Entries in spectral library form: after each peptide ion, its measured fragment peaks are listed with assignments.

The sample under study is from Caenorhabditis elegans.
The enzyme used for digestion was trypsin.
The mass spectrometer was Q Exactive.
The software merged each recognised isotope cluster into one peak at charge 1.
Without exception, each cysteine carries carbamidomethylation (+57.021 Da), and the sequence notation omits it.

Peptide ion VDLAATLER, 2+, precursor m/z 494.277
141.102(50)
152.056(113)
157.133(108) <LA-CO internal>
159.092(73)
169.097(137)
169.133(451)
175.119(307) <y1>
185.128(91) <LA internal>
187.108(253) <a2>
197.128(399)
199.107(43)
201.123(101) <DL-CO internal>
215.102(438) <b2>
225.097(102)
227.102(54)
229.117(57) <DL internal>
244.165(51)
251.149(299)
276.165(210)
300.154(52) <DLA internal>
326.171(125)
328.186(135) <b3>
371.200(180)
414.214(176)
426.258(52)
476.246(139)
483.232(197)
485.783(74)
518.292(275) <y4>
555.325(76)
589.330(953) <y5>
596.317(170)
660.367(1000) <y6>
662.324(385)
690.330(164)
715.356(108)
773.454(635) <y7>
791.367(514)
851.505(137)
888.477(523) <y8>
Probability correct: 99%